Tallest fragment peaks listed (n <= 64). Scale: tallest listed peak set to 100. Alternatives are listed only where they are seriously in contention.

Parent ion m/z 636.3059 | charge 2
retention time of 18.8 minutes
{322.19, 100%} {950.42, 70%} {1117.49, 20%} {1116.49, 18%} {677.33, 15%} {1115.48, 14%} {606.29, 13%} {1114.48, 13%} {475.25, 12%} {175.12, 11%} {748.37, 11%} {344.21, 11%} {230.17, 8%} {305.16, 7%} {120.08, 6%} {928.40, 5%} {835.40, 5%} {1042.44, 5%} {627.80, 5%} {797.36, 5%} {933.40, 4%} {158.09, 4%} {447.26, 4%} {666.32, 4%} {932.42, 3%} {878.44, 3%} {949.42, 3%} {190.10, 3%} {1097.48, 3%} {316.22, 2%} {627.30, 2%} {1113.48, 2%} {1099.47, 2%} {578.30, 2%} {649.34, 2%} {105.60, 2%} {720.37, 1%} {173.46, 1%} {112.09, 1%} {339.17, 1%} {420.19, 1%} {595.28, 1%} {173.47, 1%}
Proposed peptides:
1) [TMT6plex]-NMMAASDFR (0.99)
Modified residues: a TMT 6/10/11-plex tag on the N-terminus | Elemental formula: C50[13C]4H87N14[15N]O16S2 | Monoisotopic mass: 1270.6001 Da | Bond coverage: 8 of 8 | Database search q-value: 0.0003 | Protein: Tubulin beta chain (CTHT_0041050, G0SA54) | Residues: 298-306 | Organism: Chaetomium thermophilum | Measured neutral mass: 1270.597 Da
Annotation: 112.09 R-NH3 immonium | 120.08 F immonium | 158.09 y1-NH3 | 175.12 y1 | 230.17 cleaved tag | 305.16 y2-NH3 | 316.22 a1 | 322.19 y2 | 344.21 b1 | 420.19 y3-NH3 | 447.26 a2 | 475.25 b2 | 578.30 a3 | 595.28 y5 | 606.29 b3 | 627.30 precursor-H2O^2+ | 627.80 precursor-NH3^2+ | 649.34 a4 | 666.32 y6 | 677.33 b4 | 720.37 a5 | 748.37 b5 | 797.36 y7 | 835.40 b6 | 928.40 y8 | 932.42 b7-H2O | 933.40 b7-NH3 | 950.42 b7

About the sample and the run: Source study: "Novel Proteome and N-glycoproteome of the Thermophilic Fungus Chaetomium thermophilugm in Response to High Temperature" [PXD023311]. Species of origin: Thermochaetoides thermophila. Sample details: strain: CGMCC 3.17990; material: mycelium; medium: CCM medium; time: 3 days growth; temperature: 30, 50 and 55 °C mixed in one TMT set; fraction: 7. Protein digestion was performed with trypsin. Acquisition: HCD on Q Exactive Plus.